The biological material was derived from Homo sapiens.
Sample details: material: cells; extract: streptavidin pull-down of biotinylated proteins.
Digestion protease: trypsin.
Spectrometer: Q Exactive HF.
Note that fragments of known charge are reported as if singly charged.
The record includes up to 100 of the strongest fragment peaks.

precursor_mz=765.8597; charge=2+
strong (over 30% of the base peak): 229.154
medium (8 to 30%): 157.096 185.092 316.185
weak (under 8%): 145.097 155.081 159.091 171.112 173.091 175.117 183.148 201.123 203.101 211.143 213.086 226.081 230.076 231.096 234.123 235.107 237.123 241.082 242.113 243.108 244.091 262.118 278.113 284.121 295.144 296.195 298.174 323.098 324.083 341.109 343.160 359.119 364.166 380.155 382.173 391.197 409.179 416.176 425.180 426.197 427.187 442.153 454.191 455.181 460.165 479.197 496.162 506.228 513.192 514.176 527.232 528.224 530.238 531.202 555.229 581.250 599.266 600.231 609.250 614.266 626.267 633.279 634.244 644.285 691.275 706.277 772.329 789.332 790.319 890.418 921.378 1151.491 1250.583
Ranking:
1) ATENDIYNFFSPL (0.99)
PTMs: none | Formula: C71H99N15O23 | Monoisotopic mass: 1529.7038 Da | Precursor error: +0.7 ppm | Explained intensity: 77% | Backbone bonds with an ion: 6 of 12 | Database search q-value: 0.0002 | Observed mass: 1529.705 Da
Labelled peaks:
m/z 229.154: y2
m/z 316.185: y3
m/z 173.091: b2
m/z 416.176: b4
m/z 531.202: b5
m/z 644.285: b6
m/z 211.143: y2-H2O
m/z 298.174: y3-H2O
m/z 155.081: b2-H2O
m/z 284.121: b3-H2O
m/z 513.192: b5-H2O
m/z 514.176: b5-NH3
m/z 789.332: b7-H2O
m/z 790.319: b7-NH3
m/z 145.097: a2
m/z 157.096: internal-SP-CO
m/z 185.092: internal-SP
m/z 203.101: internal-TE-CO
m/z 213.086: internal-TE-H2O
m/z 226.081: internal-EN-H2O
m/z 230.076: internal-ND
m/z 231.096: internal-TE
m/z 234.123: internal-NF-CO
m/z 235.107: internal-FS
m/z 244.091: internal-EN
m/z 262.118: internal-NF
m/z 278.113: internal-YN
m/z 295.144: internal-FF
m/z 341.109: internal-END-H2O
m/z 343.160: internal-NDI
m/z 359.119: internal-END
m/z 364.166: internal-FFS-H2O
m/z 382.173: internal-FFS
m/z 391.197: internal-IYN
m/z 425.180: internal-YNF
m/z 460.165: internal-TEND